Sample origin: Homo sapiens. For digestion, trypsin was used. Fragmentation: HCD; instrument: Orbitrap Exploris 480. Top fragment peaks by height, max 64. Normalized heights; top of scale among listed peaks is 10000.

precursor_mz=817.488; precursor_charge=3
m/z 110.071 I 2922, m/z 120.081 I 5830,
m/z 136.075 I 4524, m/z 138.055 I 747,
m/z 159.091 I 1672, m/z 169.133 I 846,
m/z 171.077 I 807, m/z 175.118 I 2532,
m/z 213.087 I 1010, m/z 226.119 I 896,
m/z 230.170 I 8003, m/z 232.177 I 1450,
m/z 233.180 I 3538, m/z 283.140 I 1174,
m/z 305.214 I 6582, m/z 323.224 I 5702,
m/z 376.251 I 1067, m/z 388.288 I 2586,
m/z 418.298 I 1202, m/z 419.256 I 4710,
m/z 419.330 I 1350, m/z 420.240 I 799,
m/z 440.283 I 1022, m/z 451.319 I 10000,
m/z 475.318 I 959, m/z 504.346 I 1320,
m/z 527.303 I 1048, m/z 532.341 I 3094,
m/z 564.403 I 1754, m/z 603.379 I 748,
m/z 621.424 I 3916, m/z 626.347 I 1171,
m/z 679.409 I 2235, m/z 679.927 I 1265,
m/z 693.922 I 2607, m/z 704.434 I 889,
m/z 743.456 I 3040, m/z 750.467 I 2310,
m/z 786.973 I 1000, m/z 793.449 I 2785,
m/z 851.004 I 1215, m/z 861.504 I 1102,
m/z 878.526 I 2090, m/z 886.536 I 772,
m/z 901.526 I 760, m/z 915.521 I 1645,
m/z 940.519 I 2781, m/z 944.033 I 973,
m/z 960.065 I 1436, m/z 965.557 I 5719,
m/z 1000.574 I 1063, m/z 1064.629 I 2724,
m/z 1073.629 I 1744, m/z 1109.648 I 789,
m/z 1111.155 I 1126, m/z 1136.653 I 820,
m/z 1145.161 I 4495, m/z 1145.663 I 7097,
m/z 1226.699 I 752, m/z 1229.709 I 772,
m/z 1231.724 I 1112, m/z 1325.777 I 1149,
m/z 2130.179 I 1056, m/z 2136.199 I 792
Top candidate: no peptide assigned